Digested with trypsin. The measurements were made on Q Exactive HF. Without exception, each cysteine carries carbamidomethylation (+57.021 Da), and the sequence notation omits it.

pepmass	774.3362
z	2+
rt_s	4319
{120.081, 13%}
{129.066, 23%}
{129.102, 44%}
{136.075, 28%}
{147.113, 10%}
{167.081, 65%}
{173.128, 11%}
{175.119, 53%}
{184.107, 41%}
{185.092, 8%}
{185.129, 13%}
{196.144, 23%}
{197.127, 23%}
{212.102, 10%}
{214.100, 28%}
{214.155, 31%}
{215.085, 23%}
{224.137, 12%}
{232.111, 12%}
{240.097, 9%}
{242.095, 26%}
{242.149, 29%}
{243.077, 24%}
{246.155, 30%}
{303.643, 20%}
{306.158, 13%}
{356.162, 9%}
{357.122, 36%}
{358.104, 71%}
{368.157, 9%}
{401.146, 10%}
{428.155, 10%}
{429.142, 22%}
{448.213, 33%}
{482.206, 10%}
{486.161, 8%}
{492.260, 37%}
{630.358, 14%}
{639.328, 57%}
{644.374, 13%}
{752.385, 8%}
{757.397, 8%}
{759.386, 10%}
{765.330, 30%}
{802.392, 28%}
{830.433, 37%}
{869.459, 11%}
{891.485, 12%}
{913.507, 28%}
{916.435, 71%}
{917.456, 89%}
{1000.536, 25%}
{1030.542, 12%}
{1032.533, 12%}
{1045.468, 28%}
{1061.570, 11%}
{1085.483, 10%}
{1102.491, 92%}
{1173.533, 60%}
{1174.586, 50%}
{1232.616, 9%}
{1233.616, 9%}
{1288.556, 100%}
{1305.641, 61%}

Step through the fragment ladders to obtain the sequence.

The precursor ion (m/z 774.3362, charge 2+) has a neutral mass of 1546.658 Da.

Starting from water plus a proton (19.018), the y series reads from the C-terminus:
y1 175.119: +156.101 = R
y2 306.158: +131.039 = M
y4 492.260: +186.102 = possibly S + V (order not shown)
y5 639.328: +147.068 = F
y6 802.392: +163.064 = Y
y7 916.435: +114.043 = N
y8 1045.468: +129.033 = E
y9 1102.491: +57.023 = G
y10 1173.533: +71.042 = A
y11 1288.556: +115.023 = D
From the final y ion to the whole peptide (MH+): 259.11 = possibly C(+57.02) + V, or M + Q (order not shown)

From these steps alone: [259.11]DAGENYF[186.102]MR.

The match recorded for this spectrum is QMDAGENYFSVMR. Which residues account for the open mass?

- QM: calculated 259.099, observed 259.11
- SV: calculated 186.100, observed 186.102
Peptide mass: 1546.654 Da (calculated).

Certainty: confident
Assignments:
ion	m/z
y1+	175.119
y2+	306.158
y4+	492.260
y5+	639.328
y6+	802.392
y7+	916.435
y8+	1045.468
y9+	1102.491
y10+	1173.533
y11+	1288.556
b2-H2O+	242.095
b2-NH3+	243.077
b3-H2O+	357.122
b3-NH3+	358.104
b4-H2O+	428.155
b4-NH3+	429.142
b5-NH3+	486.161
a2+	232.111
prec-H2O++	765.330
int(AG)	129.066
imm(F)	120.081
imm(Y)	136.075